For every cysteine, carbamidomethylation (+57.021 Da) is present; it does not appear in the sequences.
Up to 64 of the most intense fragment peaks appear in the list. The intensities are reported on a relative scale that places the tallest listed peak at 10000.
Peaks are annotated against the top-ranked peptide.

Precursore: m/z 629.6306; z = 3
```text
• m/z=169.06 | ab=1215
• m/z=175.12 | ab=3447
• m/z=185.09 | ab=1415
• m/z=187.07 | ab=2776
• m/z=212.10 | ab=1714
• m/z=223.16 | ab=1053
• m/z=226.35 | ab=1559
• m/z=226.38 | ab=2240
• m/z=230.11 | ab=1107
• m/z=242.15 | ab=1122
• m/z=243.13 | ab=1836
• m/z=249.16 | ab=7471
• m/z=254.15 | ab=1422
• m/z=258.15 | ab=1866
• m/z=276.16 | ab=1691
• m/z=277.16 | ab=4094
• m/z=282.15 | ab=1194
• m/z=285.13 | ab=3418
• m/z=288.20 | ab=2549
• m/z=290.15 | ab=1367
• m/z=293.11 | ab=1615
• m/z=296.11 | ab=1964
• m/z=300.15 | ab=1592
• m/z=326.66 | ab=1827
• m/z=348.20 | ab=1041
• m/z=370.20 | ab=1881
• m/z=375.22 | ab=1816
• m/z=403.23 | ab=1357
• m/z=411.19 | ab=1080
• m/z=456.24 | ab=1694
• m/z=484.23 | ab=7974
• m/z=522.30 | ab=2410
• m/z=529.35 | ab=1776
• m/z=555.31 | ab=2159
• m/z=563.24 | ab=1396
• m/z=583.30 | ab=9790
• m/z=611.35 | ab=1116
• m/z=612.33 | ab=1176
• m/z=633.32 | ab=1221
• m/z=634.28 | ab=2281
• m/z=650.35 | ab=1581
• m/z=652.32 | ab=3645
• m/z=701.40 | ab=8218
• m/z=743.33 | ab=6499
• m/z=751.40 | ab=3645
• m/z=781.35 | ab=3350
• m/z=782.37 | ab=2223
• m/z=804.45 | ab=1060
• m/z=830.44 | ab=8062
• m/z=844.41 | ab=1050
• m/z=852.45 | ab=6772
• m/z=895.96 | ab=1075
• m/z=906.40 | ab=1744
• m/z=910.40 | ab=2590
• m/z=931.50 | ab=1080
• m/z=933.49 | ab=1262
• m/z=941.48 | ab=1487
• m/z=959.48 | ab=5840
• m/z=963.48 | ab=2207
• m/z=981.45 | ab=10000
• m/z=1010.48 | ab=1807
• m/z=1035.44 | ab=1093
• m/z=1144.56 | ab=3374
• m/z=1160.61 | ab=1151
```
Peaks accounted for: {"y2 +EK": 276.16, "y3 +V": 375.22, "y4 +F": 522.30, "y5 +Q": 650.35, "y6 +T": 751.40, "y7 +T": 852.45, "y9 +YE": 1144.56, "b2 +HF": 285.13, "b5 +AGA": 484.23, "b6 +V": 583.30, "b7 +C": 743.33, "b8 +Y": 906.40, "b9 +E": 1035.44, "y2-H2O": 258.15, "y8-H2O": 963.48, "a5": 456.24, "a6": 555.31}
Peptide call: HFAGAVCYETTQFVEK (confidence 99%)
Molecular formula: C85H123N21O26S | Calculated monoisotopic mass: 1885.8669 Da | Precursor mass error: +1.6 ppm | Explained intensity: 35% | Protein match: Unconventional myosin-VI (MYO6, Q9UM54) | Residues: 581-596 | Measured neutral mass: 1885.870 Da | Order not fixed by the main ion series: H1-F2, A3-A5, E15-K16

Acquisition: The sample material stems from Homo sapiens. Pan-14-3-3 antibody immunoprecipitation from 1 mg lysate on protein A/G magnetic beads, on-bead trypsin digestion, C18 desalting; nanoLC C18 50 cm, 68 min gradient, Orbitrap Exploris 480, DDA HCD positive mode. Digestion: trypsin. These are HCD spectra acquired on Orbitrap Exploris 480.